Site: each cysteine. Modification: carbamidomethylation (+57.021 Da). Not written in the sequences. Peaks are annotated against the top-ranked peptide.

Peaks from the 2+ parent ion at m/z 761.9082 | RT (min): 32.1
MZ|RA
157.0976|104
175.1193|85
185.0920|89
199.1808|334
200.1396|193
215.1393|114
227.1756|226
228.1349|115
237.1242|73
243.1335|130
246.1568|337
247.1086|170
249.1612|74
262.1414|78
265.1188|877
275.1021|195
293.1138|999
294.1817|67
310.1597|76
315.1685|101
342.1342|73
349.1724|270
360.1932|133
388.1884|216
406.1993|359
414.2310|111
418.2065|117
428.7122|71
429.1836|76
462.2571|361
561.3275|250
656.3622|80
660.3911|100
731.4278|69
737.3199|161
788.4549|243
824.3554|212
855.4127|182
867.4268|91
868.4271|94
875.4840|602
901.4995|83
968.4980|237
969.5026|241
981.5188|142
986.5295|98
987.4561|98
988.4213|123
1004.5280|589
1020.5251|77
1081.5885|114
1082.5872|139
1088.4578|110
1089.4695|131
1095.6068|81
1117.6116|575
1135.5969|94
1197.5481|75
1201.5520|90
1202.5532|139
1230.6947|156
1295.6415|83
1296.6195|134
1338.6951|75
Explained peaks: y2 262.1414, y3 349.1724, y4 462.2571, y5 561.3275, y6 660.3911, y7 731.4278, y8 788.4549, y9 875.4840, y10 1004.5280, y11 1117.6116, y12 1230.6947, b2 293.1138, b3 406.1993, b2-H2O 275.1021, b3-H2O 388.1884, a2 265.1188, internal IL-CO 199.1808, internal LE-CO 215.1393, internal IL 227.1756, internal GAV 228.1349, internal LE 243.1335, internal SGAV 315.1685
Top candidate: EYILESGAVVLSDK
ID confidence: 99%
Modified residues: none
Formula: C68H111N15O24
Calculated mass: 1521.7926 Da
Share of listed intensity explained: 58%
Precursor neutral mass: 1521.802 Da
Residues the ladder does not order: E1-Y2, D13-K14

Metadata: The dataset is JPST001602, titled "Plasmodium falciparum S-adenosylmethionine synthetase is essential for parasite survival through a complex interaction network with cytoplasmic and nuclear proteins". Sample conditions: organism: Plasmodium falciparum; strain: NF54; extract: streptavidin pull-down of biotinylated proteins; method: nanoLC-MS/MS Orbitrap Exploris 480 DDA positive mode. Protease: trypsin. For these spectra the fragmentation method was HCD.